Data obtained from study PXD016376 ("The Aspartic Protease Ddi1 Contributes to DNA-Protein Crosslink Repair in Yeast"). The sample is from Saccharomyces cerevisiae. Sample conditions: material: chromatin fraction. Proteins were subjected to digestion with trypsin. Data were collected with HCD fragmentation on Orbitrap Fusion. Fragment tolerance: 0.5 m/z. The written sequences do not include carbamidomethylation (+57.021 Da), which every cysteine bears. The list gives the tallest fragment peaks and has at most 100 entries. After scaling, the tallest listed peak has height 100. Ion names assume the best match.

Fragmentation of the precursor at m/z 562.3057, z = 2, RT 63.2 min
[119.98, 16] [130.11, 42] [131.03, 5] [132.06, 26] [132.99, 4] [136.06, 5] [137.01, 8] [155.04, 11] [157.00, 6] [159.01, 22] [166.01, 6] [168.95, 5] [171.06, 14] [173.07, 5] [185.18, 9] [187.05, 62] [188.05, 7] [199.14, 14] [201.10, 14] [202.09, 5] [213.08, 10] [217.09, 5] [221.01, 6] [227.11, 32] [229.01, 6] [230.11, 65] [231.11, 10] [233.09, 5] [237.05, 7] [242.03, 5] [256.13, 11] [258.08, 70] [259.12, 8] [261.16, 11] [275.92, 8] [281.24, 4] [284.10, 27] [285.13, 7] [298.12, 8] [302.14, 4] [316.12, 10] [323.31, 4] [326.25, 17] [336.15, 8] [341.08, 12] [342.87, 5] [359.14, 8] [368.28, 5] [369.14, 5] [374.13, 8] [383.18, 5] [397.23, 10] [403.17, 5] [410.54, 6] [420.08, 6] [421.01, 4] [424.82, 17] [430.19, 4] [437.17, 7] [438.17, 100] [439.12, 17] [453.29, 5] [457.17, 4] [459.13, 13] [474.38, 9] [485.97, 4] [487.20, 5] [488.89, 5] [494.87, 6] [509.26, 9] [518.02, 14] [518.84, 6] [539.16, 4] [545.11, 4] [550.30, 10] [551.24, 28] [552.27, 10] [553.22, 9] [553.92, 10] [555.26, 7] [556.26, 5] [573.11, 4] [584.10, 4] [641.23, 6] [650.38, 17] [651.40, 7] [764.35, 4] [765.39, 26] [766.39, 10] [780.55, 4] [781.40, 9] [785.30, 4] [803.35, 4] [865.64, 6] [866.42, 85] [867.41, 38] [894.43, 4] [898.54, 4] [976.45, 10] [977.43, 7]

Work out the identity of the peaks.
155.04 (y(1)), 438.17 (y(3)), 551.24 (y(4)), 650.38 (y(5)), 765.39 (y(6)), 866.42 (y(7)), 258.08 (b(2)), 359.14 (b(3)), 573.11 (b(5)), 137.01 (y(1)-H2O), 555.26 (b(5)-H2O), 230.11 (a(2)), 341.08 (b(3)-H2O or y(2)), 159.01 (immonium W), 439.12 (y(3) isotope), 552.27 (y(4) isotope), 651.40 (y(5) isotope), 766.39 (y(6) isotope), 867.41 (y(7) isotope)

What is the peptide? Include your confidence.
AWTDVLPWK(+8)
Probability correct: 99%

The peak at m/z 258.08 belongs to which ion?
That's b(2) at m/z 258.08, in other words the first 2 residues (AW), charge 1+.

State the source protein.
Carboxypeptidase Y (PRC1, P00729), residues 459 to 467.

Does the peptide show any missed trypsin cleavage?
No missed cleavages.